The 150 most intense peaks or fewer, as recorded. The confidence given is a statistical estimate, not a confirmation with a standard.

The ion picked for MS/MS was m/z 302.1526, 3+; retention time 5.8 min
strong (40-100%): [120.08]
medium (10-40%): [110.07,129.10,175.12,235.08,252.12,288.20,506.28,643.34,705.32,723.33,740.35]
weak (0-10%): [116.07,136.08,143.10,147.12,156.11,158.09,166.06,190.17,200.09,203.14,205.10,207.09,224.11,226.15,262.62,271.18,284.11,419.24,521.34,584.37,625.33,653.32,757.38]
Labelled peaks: 175.12 = y1; 288.20 = y2; 419.24 = y3; 506.28 = y4; 643.34 = y5; 757.38 = y6; 200.09 = b3^2+; 158.09 = y1-NH3; 271.18 = y2-NH3; 625.33 = y5-H2O; 740.35 = y6-NH3; 110.07 = imm H; 120.08 = imm F
Candidates, best first:
1. FNHSMIR	99%
Monoisotopic mass: 903.4385 Da | Precursor error: -2.8 ppm | Bond coverage: 6 of 6 | Observed mass: 903.436 Da

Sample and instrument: The protease here was trypsin.